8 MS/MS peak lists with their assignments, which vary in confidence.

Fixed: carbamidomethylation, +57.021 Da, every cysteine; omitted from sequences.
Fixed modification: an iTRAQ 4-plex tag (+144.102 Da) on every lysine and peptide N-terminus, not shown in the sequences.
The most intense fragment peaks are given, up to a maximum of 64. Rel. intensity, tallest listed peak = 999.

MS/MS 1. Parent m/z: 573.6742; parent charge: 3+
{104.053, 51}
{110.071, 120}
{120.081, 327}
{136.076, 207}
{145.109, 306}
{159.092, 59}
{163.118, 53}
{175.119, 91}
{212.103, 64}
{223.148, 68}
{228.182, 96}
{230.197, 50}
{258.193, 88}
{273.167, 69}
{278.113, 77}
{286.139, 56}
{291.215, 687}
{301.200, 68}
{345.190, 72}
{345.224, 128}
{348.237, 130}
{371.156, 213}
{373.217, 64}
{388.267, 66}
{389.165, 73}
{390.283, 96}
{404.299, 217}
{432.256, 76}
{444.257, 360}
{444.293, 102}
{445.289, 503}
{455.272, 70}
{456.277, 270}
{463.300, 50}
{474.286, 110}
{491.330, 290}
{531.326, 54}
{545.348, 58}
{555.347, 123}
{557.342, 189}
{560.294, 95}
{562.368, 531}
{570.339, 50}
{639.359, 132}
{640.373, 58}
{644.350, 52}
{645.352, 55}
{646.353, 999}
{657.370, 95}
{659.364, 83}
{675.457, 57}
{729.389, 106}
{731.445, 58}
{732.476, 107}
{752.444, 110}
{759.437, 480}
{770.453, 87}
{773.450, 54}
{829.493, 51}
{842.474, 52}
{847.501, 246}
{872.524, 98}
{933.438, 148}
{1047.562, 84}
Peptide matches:
1. LSPQSIYNLLPGK picked at isotope +1: firm
Peak assignments:
m/z 136.076: imm. Y
m/z 145.109: whole tag
m/z 223.148: y3²⁺
m/z 230.197: a1
m/z 258.193: b1
m/z 291.215: y1
m/z 345.224: b2
m/z 348.237: y2
m/z 445.289: y3
m/z 531.326: y8²⁺
m/z 570.339: b4
m/z 639.359: b5-H2O
m/z 657.370: b5
m/z 752.444: b6-H2O
m/z 770.453: b6
m/z 1047.562: b8

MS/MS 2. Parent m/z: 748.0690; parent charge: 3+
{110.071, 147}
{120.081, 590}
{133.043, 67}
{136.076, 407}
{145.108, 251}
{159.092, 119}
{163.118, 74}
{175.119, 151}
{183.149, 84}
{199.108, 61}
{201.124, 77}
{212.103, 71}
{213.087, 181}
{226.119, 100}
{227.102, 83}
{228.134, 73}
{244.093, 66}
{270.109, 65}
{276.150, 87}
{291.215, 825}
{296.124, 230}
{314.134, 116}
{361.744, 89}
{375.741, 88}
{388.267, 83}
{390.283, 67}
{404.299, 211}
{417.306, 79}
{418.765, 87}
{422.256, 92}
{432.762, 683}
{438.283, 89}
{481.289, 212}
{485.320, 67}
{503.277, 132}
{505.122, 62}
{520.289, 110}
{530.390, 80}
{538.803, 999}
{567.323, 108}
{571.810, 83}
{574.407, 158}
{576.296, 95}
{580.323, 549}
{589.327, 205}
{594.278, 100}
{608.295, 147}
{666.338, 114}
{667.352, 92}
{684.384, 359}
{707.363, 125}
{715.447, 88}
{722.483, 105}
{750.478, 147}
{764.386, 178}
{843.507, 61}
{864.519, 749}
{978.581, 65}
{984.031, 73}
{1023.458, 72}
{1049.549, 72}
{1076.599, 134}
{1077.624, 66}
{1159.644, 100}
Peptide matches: no reliable match

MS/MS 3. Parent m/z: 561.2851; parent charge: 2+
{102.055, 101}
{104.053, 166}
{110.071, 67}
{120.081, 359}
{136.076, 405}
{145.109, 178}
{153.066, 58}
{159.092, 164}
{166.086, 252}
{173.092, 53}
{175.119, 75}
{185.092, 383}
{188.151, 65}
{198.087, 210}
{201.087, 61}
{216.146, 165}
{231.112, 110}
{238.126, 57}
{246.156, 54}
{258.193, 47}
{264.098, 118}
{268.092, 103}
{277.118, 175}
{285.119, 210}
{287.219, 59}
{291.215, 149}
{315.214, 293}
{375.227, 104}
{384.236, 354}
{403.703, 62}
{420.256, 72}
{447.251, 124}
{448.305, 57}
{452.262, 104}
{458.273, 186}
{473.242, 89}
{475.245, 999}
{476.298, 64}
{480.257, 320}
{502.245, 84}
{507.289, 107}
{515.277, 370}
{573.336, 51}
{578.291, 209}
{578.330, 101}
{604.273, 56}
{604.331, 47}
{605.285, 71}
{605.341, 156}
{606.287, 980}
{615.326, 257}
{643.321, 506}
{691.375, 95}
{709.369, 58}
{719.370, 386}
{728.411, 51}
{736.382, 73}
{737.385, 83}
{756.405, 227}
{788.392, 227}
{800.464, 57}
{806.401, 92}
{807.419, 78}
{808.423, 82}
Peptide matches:
1. TSFYLAEF: good
Peak assignments:
m/z 102.055: imm. E
m/z 120.081: imm. F
m/z 136.076: imm. Y
m/z 145.109: whole tag
m/z 166.086: y1
m/z 246.156: b1
m/z 277.118: y2-H2O
m/z 452.262: a3
m/z 480.257: b3
m/z 615.326: a4
m/z 643.321: b4
m/z 728.411: a5
m/z 756.405: b5

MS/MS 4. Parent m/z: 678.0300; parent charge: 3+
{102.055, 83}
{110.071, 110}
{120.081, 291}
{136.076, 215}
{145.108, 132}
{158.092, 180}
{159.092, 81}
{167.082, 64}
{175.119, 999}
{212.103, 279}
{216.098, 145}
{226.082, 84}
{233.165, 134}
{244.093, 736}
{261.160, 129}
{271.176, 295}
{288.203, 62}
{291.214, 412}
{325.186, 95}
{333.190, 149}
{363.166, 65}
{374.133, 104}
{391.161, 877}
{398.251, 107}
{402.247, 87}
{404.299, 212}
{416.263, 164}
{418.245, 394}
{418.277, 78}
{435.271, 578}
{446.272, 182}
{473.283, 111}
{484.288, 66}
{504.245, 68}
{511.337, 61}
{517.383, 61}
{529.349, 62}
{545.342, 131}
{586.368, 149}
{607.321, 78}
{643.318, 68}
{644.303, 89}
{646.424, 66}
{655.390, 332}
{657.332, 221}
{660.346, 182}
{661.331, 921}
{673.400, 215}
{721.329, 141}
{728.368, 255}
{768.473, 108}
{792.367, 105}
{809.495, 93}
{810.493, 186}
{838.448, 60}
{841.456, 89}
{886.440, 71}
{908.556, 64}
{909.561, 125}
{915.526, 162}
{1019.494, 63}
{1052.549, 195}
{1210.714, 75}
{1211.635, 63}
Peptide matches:
1. ALSLGSLEPNLAGEM(ox)VNR picked at isotope +1: firm
Peak assignments:
m/z 102.055: imm. E
m/z 145.108: whole tag
m/z 158.092: y1-NH3
m/z 175.119: y1
m/z 325.186: int PNL
m/z 398.251: b3-H2O
m/z 416.263: b3
m/z 511.337: b4-H2O
m/z 529.349: b4
m/z 586.368: b5
m/z 655.390: b6-H2O
m/z 657.332: y6-CH4SO
m/z 673.400: b6
m/z 721.329: y6
m/z 728.368: y7-CH4SO
m/z 768.473: b7-H2O
m/z 792.367: y7
m/z 841.456: y8-CH4SO
m/z 915.526: b8
m/z 1019.494: y9
m/z 1052.549: y10-CH4SO

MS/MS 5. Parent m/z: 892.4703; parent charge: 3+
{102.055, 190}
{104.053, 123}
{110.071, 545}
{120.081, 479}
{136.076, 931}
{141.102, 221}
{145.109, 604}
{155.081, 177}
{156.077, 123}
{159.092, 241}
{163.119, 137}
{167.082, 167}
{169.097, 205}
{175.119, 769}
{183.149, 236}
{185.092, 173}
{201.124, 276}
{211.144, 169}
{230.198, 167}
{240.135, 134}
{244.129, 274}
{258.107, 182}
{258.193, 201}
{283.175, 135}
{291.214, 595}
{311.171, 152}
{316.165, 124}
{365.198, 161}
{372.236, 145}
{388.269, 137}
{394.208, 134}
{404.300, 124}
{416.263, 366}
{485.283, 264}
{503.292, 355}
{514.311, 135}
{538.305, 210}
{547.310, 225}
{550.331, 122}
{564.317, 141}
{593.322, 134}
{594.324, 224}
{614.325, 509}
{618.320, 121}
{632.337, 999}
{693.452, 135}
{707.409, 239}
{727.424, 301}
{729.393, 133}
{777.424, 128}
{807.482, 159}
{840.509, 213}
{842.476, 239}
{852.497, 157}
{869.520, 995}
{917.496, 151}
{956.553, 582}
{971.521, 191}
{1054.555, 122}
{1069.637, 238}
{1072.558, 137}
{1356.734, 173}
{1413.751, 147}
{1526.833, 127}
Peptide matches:
1. VTASEPLETMGSEGALSPGGVASLLR picked at isotope +2: good
Peak assignments:
m/z 102.055: imm. E
m/z 104.053: imm. M
m/z 145.109: whole tag
m/z 175.119: y1
m/z 258.107: int EGA
m/z 311.171: int PGGV
m/z 388.269: a3
m/z 416.263: b3
m/z 485.283: b4-H2O
m/z 503.292: b4
m/z 614.325: b5-H2O
m/z 632.337: b5
m/z 729.393: b6
m/z 842.476: b7
m/z 852.497: y9-NH3
m/z 869.520: y9
m/z 956.553: y10
m/z 971.521: b8
m/z 1054.555: b9-H2O
m/z 1069.637: y11
m/z 1072.558: b9

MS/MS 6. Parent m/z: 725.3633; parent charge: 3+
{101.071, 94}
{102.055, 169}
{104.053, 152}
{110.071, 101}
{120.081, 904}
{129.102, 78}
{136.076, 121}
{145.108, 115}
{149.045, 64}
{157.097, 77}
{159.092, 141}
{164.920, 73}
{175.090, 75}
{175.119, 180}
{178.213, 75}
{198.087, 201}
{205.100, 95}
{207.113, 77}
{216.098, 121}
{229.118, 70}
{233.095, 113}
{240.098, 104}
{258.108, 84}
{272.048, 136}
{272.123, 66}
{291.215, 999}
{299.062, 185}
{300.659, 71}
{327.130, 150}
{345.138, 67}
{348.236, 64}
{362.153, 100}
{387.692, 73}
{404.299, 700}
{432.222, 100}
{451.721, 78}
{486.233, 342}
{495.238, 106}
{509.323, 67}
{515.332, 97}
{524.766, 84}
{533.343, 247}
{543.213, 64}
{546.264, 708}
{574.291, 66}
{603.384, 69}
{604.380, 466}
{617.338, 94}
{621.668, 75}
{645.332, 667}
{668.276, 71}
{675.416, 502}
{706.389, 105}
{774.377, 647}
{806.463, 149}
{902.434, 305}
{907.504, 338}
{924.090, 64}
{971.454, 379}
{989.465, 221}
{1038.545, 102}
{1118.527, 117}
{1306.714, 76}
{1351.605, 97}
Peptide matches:
1. N(deam)ATNVEQSFMTMAAEIK: good
Peak assignments:
m/z 101.071: imm. Q
m/z 102.055: imm. E
m/z 104.053: imm. M
m/z 120.081: imm. F
m/z 145.108: whole tag
m/z 198.087: int TN-H2O
m/z 205.100: int MT-CO
m/z 216.098: int TN
m/z 229.118: int VE
m/z 233.095: int MT
m/z 240.098: int EQ-H2O
m/z 258.108: int EQ
m/z 272.123: int AAE
m/z 291.215: y1
m/z 327.130: int EQS-H2O
m/z 345.138: int EQS
m/z 404.299: y2
m/z 432.222: b3
m/z 515.332: y3-H2O
m/z 533.343: y3
m/z 546.264: b4
m/z 604.380: y4
m/z 617.338: a5
m/z 645.332: b5
m/z 675.416: y5
m/z 774.377: b6
m/z 806.463: y6
m/z 902.434: b7
m/z 907.504: y7
m/z 971.454: b8-H2O
m/z 989.465: b8
m/z 1038.545: y8
m/z 1118.527: b9-H2O
m/z 1351.605: b11-NH3

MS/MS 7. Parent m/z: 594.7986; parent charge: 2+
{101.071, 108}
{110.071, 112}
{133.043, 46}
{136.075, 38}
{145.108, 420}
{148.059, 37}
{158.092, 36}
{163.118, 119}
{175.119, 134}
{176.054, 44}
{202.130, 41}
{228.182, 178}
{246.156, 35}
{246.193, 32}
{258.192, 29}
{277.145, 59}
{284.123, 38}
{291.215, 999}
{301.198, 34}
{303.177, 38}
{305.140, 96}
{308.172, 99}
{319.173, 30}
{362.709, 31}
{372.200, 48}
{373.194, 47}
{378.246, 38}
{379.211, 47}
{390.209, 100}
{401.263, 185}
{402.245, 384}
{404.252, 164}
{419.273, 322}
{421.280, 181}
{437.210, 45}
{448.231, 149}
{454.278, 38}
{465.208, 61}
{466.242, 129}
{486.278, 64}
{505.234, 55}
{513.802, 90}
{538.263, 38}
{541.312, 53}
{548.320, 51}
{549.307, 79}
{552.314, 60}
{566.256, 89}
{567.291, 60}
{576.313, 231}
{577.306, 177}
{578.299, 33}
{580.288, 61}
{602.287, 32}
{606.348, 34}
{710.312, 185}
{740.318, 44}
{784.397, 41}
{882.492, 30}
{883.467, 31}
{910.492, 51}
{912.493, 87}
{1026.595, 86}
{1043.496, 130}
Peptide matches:
1. CVNESYK picked at isotope +1: good
Peak assignments:
m/z 133.043: imm. C(cam)
m/z 136.075: imm. Y
m/z 145.108: whole tag
m/z 277.145: a1
m/z 291.215: y1
m/z 305.140: b1
m/z 454.278: y2
m/z 541.312: y3
m/z 784.397: y5
m/z 883.467: y6

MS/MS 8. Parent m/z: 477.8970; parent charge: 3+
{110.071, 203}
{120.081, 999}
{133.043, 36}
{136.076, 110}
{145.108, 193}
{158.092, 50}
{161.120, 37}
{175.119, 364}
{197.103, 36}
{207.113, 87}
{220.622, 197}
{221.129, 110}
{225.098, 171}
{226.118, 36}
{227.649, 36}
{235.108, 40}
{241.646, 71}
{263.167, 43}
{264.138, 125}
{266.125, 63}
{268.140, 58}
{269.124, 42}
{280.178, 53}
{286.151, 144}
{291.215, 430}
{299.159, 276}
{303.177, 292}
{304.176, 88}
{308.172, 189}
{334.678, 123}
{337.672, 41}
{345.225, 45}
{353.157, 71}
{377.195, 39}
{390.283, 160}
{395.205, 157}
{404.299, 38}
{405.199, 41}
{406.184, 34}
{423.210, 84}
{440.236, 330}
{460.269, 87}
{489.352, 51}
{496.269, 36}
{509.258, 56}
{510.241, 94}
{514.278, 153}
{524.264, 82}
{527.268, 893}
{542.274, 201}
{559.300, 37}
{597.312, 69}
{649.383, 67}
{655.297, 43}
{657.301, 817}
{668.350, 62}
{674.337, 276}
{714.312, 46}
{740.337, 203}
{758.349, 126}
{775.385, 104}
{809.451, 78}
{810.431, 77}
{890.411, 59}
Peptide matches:
1. YSFDTFSHQR: firm
Peak assignments:
m/z 110.071: imm. H
m/z 120.081: imm. F
m/z 136.076: imm. Y
m/z 145.108: whole tag
m/z 158.092: y1-NH3
m/z 175.119: y1
m/z 197.103: int SH-CO
m/z 207.113: int SF-CO
m/z 220.622: y3²⁺
m/z 225.098: int SH
m/z 235.108: int SF
m/z 264.138: y4²⁺
m/z 266.125: int HQ
m/z 280.178: a1
m/z 286.151: y2-NH3
m/z 303.177: y2
m/z 308.172: b1
m/z 337.672: y5²⁺
m/z 353.157: int SHQ
m/z 377.195: b2-H2O
m/z 395.205: b2
m/z 423.210: y3-NH3
m/z 440.236: y3
m/z 509.258: y4-H2O
m/z 510.241: y4-NH3
m/z 514.278: a3
m/z 524.264: b3-H2O
m/z 527.268: y4
m/z 542.274: b3
m/z 657.301: b4
m/z 674.337: y5
m/z 740.337: b5-H2O
m/z 758.349: b5
m/z 775.385: y6
m/z 890.411: y7

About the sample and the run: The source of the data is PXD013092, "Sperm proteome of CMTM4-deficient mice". The sample was prepared from Mus musculus. Protein cleavage by trypsin. Acquisition instrument: Q Exactive.